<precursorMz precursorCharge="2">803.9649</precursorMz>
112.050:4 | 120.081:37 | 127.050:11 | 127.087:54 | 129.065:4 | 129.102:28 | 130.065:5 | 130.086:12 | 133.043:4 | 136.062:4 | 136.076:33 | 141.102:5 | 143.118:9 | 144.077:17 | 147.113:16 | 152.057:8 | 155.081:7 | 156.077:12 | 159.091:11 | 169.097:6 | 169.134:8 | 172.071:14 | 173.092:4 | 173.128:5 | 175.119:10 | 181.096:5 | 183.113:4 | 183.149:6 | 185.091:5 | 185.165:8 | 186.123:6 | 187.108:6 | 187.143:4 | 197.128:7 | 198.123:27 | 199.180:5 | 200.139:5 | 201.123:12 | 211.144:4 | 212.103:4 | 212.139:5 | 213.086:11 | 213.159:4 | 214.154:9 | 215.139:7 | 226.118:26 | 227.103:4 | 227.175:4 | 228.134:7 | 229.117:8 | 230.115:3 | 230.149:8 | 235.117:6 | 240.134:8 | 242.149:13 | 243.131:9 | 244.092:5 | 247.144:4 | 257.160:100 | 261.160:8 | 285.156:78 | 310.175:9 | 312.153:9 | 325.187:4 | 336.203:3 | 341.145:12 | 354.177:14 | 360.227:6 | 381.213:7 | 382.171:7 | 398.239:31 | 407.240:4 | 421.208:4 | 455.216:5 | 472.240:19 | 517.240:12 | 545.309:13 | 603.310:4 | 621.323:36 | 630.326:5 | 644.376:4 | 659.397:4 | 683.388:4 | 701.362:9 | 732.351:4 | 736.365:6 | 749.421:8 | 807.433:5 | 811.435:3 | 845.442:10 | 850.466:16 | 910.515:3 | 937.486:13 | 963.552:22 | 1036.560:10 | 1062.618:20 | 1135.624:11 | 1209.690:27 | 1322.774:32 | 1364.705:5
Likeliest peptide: [Carbamidomethyl]-NILFVITKPDVYK
Reliability: high
Explained intensity: 56%; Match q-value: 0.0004; Species: Mus musculus; Measured neutral mass: 1605.915 Da; Residues whose order the peaks leave open: P9-V11
Identified fragments:
  147.113 y1
  310.175 y2
  621.323 y5
  749.421 y6
  850.466 y7
  963.552 y8
  1062.618 y9
  1209.690 y10
  1322.774 y11
  172.071 b1
  285.156 b2
  398.239 b3
  545.309 b4
  644.376 b5
  129.102 y1-H2O
  130.086 y1-NH3
  603.310 y5-H2O
  381.213 b3-NH3
  144.077 a1
  257.160 a2
  185.091 int. PD-CO
  185.165 int. VI-CO
  187.143 int. IT-CO
  197.128 int. IT-H2O
  199.180 int. IL-CO
  212.139 int. TK-H2O
  213.086 int. PD
  213.159 int. VI
  215.139 int. IT
  227.175 int. IL
  230.149 int. TK
  247.144 int. FV
  261.160 int. LF
  312.153 int. PDV
  360.227 int. LFV
  120.081 imm(F)
  136.076 imm(Y)

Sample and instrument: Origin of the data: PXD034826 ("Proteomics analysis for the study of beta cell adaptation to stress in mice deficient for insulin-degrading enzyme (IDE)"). The origin of the sample is Mus musculus. The sample: strain: NOD; material: pancreatic islets. The proteins were cleaved with trypsin. MS/MS acquired on timsTOF. Charge deconvolution was applied to those fragments whose charge was readable.